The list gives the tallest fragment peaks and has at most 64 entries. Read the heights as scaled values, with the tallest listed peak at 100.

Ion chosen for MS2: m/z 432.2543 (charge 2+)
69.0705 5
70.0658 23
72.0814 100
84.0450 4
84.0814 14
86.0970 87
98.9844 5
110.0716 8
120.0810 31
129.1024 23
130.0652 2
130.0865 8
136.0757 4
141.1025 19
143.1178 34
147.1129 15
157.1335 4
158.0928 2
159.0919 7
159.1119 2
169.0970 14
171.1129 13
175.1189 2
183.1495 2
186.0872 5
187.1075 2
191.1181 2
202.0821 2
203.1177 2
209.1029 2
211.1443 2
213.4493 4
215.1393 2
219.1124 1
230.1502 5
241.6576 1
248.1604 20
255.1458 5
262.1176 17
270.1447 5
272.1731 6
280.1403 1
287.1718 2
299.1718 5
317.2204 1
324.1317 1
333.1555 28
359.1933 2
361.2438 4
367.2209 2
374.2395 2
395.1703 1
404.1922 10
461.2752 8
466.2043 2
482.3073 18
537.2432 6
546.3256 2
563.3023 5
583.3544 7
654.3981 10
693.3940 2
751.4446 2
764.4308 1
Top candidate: VAFNAITK (0.99)
Modifications: none
Elemental formula: C40H66N10O11
Error: +3.2 ppm
Matched intensity: 68%
Cleavages seen: 6 of 7
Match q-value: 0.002
Precursor neutral mass: 862.494 Da
Interpreted peaks: y1 at 147.1129 | y2 at 248.1604 | y3 at 361.2438 | y5 at 546.3256 | y6 at 693.3940 | y7 at 764.4308 | b2 at 171.1129 | y1-H2O at 129.1024 | y1-NH3 at 130.0865 | y2-H2O at 230.1502 | a2 at 143.1178 | internal NA-CO at 158.0928 | internal NA at 186.0872 | internal AF-CO at 191.1181 | internal IT at 215.1393 | internal AF at 219.1124 | internal FN at 262.1176 | internal NAI at 299.1718 | internal AFN at 333.1555 | internal AFNA at 404.1922 | imm. V at 72.0814 | imm. K-NH3 at 84.0814 | imm. L/I at 86.0970 | imm. F at 120.0810

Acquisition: The sample was taken from Hyphomicrobium sp. MC8b. The sample: strain: MC8b; material: cells; medium: mineral minimal medium; time: exponential phase; genome: PRJEB40967. Proteins were subjected to digestion with trypsin. The mass spectrometer used for acquisition was Q Exactive HF.